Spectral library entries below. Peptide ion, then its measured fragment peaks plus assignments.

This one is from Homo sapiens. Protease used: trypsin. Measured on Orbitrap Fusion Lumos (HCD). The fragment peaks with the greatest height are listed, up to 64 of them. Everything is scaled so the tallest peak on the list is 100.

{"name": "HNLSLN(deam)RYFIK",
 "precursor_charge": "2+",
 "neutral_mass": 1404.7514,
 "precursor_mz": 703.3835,
 "ions": [[110.071,100,"imm. H"],[119.081,8],[120.081,4,"imm. F"],[129.102,18,"y_1-H2O"],[130.086,8,"y_1-NH3"],[143.118,4],[147.113,19,"y_1"],[159.076,5],[159.149,5],[167.093,8],[171.113,7],[173.128,9,"int(LS-CO)"],[175.119,4],[183.149,4],[195.076,4],[199.108,5],[199.180,8],[200.139,4],[201.123,5,"int(LS)"],[207.088,15],[228.098,6],[230.114,6],[235.083,11,"b_2-NH3"],[246.108,8],[248.161,7],[252.109,39,"b_2"],[260.197,5,"y_2"],[327.204,6],[345.214,48],[347.183,13,"b_3-H2O"],[365.194,4,"b_3"],[458.297,4],[559.791,5],[573.789,12,"b_9^2"],[598.333,5],[630.332,8,"b_10^2"],[630.832,11,"b_10^2 iso1"],[634.855,7,"y_10^2"],[639.336,4],[680.337,6,"b_6"],[694.375,6,"precursor-H2O^2"],[694.875,14,"precursor-NH3^2"],[726.430,14,"y_5"],[813.432,4],[841.458,4,"y_6"],[895.469,5],[913.479,9],[934.487,4],[954.544,5,"y_7"],[999.502,4,"b_8"],[1026.562,6],[1027.561,7],[1041.573,27,"y_8"],[1118.572,5,"a_9"],[1140.605,8],[1146.568,7,"b_9"],[1154.657,40,"y_9"],[1210.632,6],[1231.657,4,"a_10"],[1250.671,7],[1251.678,11,"y_10-NH3"],[1259.650,9,"b_10"],[1268.701,42,"y_10"],[1279.665,8]]}
Probability: 0.99

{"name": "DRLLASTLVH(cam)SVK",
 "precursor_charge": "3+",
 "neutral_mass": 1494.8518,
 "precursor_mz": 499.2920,
 "ions": [[120.080,65],[129.102,52,"y_1-H2O"],[130.086,24,"y_1-NH3"],[136.075,42],[143.117,18],[147.112,29,"y_1"],[159.076,17],[167.092,59],[175.118,23],[176.106,30],[204.134,17],[221.128,38],[231.112,57],[249.123,29],[261.155,22],[275.148,32],[282.119,17],[289.145,30],[294.167,33],[302.149,39],[370.677,40],[385.218,26,"b_3"],[401.286,23],[406.195,61],[447.223,29],[460.948,20,"y_12^3"],[464.265,14,"y_8^2"],[487.284,26],[490.244,16],[493.286,15,"precursor-H2O^3"],[519.240,40],[527.293,53,"y_4"],[529.272,17],[541.345,15,"a_5"],[564.261,45],[569.339,46,"b_5"],[577.283,39],[582.329,19,"b_10^2"],[587.386,100],[602.339,38],[616.841,22,"b_11-H2O^2"],[625.845,25,"b_11^2"],[626.359,75,"y_5"],[638.361,32,"b_6-H2O"],[656.371,34,"b_6"],[666.372,17,"b_12-H2O^2"],[677.344,21],[686.455,53],[690.859,44],[703.360,33],[729.423,19,"a_7"],[739.410,23,"b_7-H2O"],[739.438,21,"y_6"],[740.345,16],[748.382,48],[757.418,49,"b_7"],[757.492,39],[811.383,44],[813.432,19],[840.490,15,"y_7"],[849.430,14],[870.503,29,"b_8"],[920.554,38],[969.570,27,"b_9"]]}
Probability: 0.90